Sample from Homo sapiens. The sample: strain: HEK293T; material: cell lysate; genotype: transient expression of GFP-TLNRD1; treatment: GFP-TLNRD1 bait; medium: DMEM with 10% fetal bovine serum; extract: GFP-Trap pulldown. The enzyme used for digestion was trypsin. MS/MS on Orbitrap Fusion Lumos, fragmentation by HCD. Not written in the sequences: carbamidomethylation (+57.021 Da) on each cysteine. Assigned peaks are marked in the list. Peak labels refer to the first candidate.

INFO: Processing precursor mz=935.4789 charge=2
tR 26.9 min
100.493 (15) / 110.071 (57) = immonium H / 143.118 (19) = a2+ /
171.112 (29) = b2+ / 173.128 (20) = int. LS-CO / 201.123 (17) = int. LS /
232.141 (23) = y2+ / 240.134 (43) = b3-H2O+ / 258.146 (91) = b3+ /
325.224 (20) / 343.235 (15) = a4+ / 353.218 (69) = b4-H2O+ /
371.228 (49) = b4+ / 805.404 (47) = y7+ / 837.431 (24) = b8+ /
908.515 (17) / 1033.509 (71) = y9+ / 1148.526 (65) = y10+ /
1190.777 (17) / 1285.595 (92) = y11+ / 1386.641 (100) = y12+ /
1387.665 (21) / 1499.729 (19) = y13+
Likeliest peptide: GLSILTHDVQ(deam)SQLNMGR
Reliability: 95%
Formula: C78H132N24O27S
Precursor mass error: +1.0 ppm
Matched intensity: 90%
Bond coverage: 9 of 16
Species: Homo sapiens
Precursor neutral mass: 1868.943 Da
Residues whose order the peaks leave open: G1-L2, V9-Q10, S11-M15, G16-R17